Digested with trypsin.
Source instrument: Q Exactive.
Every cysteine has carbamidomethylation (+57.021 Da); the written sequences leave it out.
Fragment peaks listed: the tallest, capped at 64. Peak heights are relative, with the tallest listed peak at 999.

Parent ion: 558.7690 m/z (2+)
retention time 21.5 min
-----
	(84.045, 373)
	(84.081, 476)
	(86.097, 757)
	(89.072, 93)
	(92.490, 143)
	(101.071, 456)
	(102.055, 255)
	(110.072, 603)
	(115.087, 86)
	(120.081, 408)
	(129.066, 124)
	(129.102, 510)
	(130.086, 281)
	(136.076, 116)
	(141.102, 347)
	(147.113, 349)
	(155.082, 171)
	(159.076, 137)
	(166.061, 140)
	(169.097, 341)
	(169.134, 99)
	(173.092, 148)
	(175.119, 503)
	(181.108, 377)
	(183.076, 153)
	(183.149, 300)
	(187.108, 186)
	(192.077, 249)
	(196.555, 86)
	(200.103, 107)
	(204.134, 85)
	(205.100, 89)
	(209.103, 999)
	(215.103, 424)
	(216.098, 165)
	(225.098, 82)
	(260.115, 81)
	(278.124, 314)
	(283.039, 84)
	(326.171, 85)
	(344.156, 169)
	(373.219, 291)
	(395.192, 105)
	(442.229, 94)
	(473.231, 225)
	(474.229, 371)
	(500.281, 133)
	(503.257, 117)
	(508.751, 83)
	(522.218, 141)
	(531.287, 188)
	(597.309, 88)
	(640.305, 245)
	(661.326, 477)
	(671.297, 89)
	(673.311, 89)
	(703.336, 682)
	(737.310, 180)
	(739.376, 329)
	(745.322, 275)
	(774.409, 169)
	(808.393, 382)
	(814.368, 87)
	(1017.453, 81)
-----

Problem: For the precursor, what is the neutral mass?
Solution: The calculation (m/z − 1.00728) × 2 returns 1115.523 Da.

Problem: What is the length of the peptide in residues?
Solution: Length: 10 residues.

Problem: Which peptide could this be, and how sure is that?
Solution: VDAQGDEINR
Confidence in the match: 99%

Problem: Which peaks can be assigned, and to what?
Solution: 84.045 = imm E-H2O | 86.097 = imm L/I | 101.071 = imm Q | 102.055 = imm E | 175.119 = y1 | 187.108 = a2 | 215.103 = b2 | 531.287 = y4 | 703.336 = y6 | 814.368 = y7-NH3 | 1017.453 = y9
Probably mixed in: TNQIGTVNDR/2 at m/z 559.28, with 216.098 = b2 | 344.156 = b3 | 503.257 = y4 | 661.326 = y6 | 774.409 = y7